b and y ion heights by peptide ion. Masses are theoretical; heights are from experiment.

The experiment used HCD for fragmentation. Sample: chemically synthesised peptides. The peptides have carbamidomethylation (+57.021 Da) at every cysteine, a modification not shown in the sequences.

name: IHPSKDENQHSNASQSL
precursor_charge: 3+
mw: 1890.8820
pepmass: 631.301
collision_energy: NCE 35
masses: [110.071,132.102,219.134,251.150,347.193,348.203,435.235,543.252,593.784,637.300,665.287,694.321,729.840,772.850,773.356,821.377,837.385,843.396,880.901,1049.501,1186.560]
heights: [19.8,23.5,32.4,100.0,1.5,0.7,0.5,0.4,1.1,1.2,0.7,4.2,4.8,1.6,4.9,4.3,2.4,0.7,0.6,1.3,0.6]
ann: ["imm. H","y1","y2","b2","y3","b3","b4","y10(2+)","b10(2+)","b11(2+)","y12(2+)","b12(2+)","b13(2+)","y14(2+)","b14(2+)","y15(2+)","b15(2+)","y8","b16(2+)","b9","b10"]

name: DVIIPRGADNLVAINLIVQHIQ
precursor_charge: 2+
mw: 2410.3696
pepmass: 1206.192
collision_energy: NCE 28
masses: [147.076,215.103,260.160,328.187,397.219,441.271,525.278,624.346,632.356,667.875,694.425,724.417,737.430,781.438,837.981,850.515,894.523,937.510,944.057,964.557,986.060,1008.086,1042.602,1076.615,1077.641,1133.157,1148.679,1164.637,1263.706,1334.743,1447.827,1474.874]
heights: [3.9,3.0,3.8,8.1,31.4,3.0,21.3,19.5,2.5,7.2,1.9,5.2,5.6,12.3,24.5,4.4,6.4,19.1,3.4,10.4,13.6,2.3,2.9,62.9,5.1,100.0,23.6,5.1,9.5,4.7,6.8,5.1]
ann: ["y1","b2","y2","b3","y3","b4","y4","y5","b12(2+)","b13(2+)","b6","b14(2+)","y6","b15(2+)","b16(2+)","y7","b17(2+)","b9","b18(2+)","y8","y18(2+)","b19(2+)","y19(2+)","b20(2+)","y9","b21(2+)","y10","b11","b12","b13","b14","y13"]

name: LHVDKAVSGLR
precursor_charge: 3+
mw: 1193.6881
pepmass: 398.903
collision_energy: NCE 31
masses: [175.119,251.150,266.166,288.203,332.692,345.224,365.732,423.246,432.257,465.246,472.780,531.325,541.309,593.341,602.362,664.378,730.457,845.484]
heights: [25.4,63.4,4.4,3.7,8.3,15.7,11.1,8.5,100.0,8.2,13.1,38.0,16.8,4.4,26.3,7.0,4.6,9.8]
ann: ["y1","b2","y5(2+)","y2","b6(2+)","y3","y7(2+)","y8(2+)","y4","b4","y9(2+)","y5","y10(2+)","b5","y6","b6","y7","y8"]

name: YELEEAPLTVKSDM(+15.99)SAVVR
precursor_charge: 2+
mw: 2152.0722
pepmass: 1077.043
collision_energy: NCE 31
masses: [175.119,274.187,293.113,373.256,406.197,444.293,535.240,664.282,709.887,735.320,745.406,793.387,809.927,874.448,880.419,930.990,1008.514,1046.504,1107.583,1208.630,1418.767,1489.804]
heights: [29.1,7.3,88.0,4.1,39.5,12.4,26.2,24.6,73.2,35.8,39.8,6.0,18.7,12.4,38.4,36.4,59.7,26.8,26.6,25.3,100.0,11.4]
ann: ["y1","y2","b2","y3","b3","y4","b4","b5","y13(2+)","b6","y14(2+)","y7","y15(2+)","y16(2+)","y8","y17(2+)","y9","b9","y10","y11","y13","y14"]

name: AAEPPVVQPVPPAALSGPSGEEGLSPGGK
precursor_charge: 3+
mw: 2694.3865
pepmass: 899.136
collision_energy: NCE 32
masses: [143.081,147.113,204.134,261.156,272.124,358.208,369.177,445.241,466.230,557.772,565.298,586.283,615.346,629.799,664.366,686.341,744.389,792.425,805.905,854.431,873.431,930.453,988.546,1017.485,1114.537,1171.559,1253.689,1258.591,1324.726,1371.675,1442.712,1610.802,1707.855]
heights: [9.0,13.3,10.6,15.0,7.0,100.0,8.1,48.5,2.4,29.7,16.8,13.6,19.4,3.8,40.4,3.0,16.8,44.1,4.6,80.4,8.1,17.5,52.9,13.3,46.3,32.9,3.5,29.9,10.9,4.2,4.0,4.0,6.3]
ann: ["b2","y1","y2","y3","b3","y4","b4","y5","b5","y12(2+)","b6","y13(2+)","y7","y14(2+)","b7","y15(2+)","y8","b8","y18(2+)","y19(2+)","y9","y10","b10","y11","y12","y13","b13","y14","b14","y15","y16","y18","y19"]

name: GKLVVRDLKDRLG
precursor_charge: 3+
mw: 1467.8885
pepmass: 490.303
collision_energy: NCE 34
masses: [186.124,189.123,294.677,299.208,345.224,351.219,398.276,408.732,460.251,486.783,536.317,585.851,588.346,642.393,701.430,706.441,768.473,816.457]
heights: [13.8,0.4,1.0,4.5,7.2,4.2,0.7,0.4,4.4,2.1,11.9,44.9,3.8,100.0,3.2,0.4,3.5,2.4]
ann: ["b2","y2","y5(2+)","b3","y3","y6(2+)","b4","y7(2+)","y4","y8(2+)","y9(2+)","y10(2+)","y5","y11(2+)","y6","y12(2+)","b7","y7"]

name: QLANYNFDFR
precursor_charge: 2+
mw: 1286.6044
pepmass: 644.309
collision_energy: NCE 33
masses: [175.119,242.150,313.187,322.187,427.230,431.198,437.214,488.220,523.738,584.283,590.293,698.326,861.389,975.432,1046.469,1113.500,1159.553]
heights: [11.3,15.1,9.7,100.0,0.8,0.7,10.0,0.7,0.2,15.3,0.3,28.3,22.9,23.8,49.2,0.2,4.1]
ann: ["y1","b2","b3","y2","b4","y6(2+)","y3","y7(2+)","y8(2+)","y4","b5","y5","y6","y7","y8","b9","y9"]